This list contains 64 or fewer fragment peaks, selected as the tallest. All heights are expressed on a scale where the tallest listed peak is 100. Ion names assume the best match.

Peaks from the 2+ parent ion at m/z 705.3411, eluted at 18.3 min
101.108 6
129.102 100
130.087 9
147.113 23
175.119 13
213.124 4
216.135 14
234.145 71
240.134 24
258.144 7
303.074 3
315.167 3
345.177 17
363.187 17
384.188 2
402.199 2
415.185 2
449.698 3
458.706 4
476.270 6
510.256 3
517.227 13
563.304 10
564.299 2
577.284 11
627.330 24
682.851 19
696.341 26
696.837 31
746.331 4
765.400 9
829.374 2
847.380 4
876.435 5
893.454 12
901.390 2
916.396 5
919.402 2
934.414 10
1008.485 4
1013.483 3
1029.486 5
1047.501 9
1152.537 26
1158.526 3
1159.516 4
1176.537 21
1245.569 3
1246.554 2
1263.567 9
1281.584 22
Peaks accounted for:
mz,ion
147.113,y1
234.145,y2
363.187,y3
476.270,y4
563.304,y5
765.400,y7
893.454,y8
1008.485,y9
1152.537,y11
1281.584,y12
258.144,b2
315.167,b3
402.199,b4
517.227,b5
746.331,b7
847.380,b8
934.414,b9
1047.501,b10
1176.537,b11
1263.567,b12
129.102,y1-18
130.087,y1-17
216.135,y2-18
345.177,y3-18
876.435,y8-17
240.134,b2-18
384.188,b4-18
829.374,b8-18
415.185,b8-18^2
916.396,b9-18
458.706,b9-18^2
1029.486,b10-18
1158.526,b11-18
1159.516,b11-17
1245.569,b12-18
1246.554,b12-17
101.108,a1
696.341,precursor-18^2
696.837,precursor-17^2
Possible sequences:
- KEGSDQTTSIESK - 99%
Modified residues: none; Elemental formula: C56H96N16O26; Share of listed intensity explained: 86%; Bond coverage: 12 of 12; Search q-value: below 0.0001; From protein: PHD finger protein 3 (Phf3, B2RQG2); Protein positions: 677-689; Species: Mus musculus; Neutral mass: 1408.668 Da; Stretches of unproven order: none

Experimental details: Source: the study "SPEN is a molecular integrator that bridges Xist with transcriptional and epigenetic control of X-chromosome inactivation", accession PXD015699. The sample originates from Mus musculus. Sample conditions: material: nuclear extract; extract: GFP-trap immunoprecipitate. Proteolysis was carried out with trypsin. Recorded with HCD fragmentation (instrument: Q Exactive HF-X).